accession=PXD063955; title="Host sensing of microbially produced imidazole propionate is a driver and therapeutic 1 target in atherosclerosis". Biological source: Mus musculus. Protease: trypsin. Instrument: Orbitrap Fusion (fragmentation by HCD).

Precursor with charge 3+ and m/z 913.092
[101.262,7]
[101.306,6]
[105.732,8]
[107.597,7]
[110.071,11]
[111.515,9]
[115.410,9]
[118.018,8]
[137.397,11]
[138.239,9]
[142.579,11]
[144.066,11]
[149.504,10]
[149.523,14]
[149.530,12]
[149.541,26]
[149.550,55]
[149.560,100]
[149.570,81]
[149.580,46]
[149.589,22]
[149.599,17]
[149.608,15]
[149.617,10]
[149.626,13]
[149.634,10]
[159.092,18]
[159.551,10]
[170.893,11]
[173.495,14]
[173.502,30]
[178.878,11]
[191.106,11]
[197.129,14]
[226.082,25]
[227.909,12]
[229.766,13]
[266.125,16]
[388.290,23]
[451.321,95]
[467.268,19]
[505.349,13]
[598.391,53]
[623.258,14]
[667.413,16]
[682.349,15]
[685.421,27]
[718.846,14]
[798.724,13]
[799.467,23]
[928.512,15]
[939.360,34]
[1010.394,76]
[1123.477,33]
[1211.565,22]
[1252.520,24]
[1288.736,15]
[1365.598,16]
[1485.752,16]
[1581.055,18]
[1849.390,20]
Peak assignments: 451.321 (y1 +K[+304.2071]); 598.391 (y2 +F); 685.421 (y3 +S); 799.467 (y4 +N); 928.512 (y5 +E); 1485.752 (y10); 266.125 (b2 +HQ); 623.258 (b5 +NQD); 939.360 (b8 +NSD); 1010.394 (b9 +A); 1123.477 (b10 +I); 1252.520 (b11 +E); 1365.598 (b12 +L); 667.413 (y3-H2O); 110.071 (H immonium)
First choice: HQNQDNSDAIELNQDSENSFK[+304.2071]
Reliability: firm, 99%
Modifications: a TMTpro tag on K21
Theoretical neutral mass: 2736.2548 Da
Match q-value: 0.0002
Protein match: Chromosome-associated kinesin KIF4 (Kif4, P33174)
Position in protein: 1121-1141
Protein's organism: Mus musculus
Neutral mass: 2736.254 Da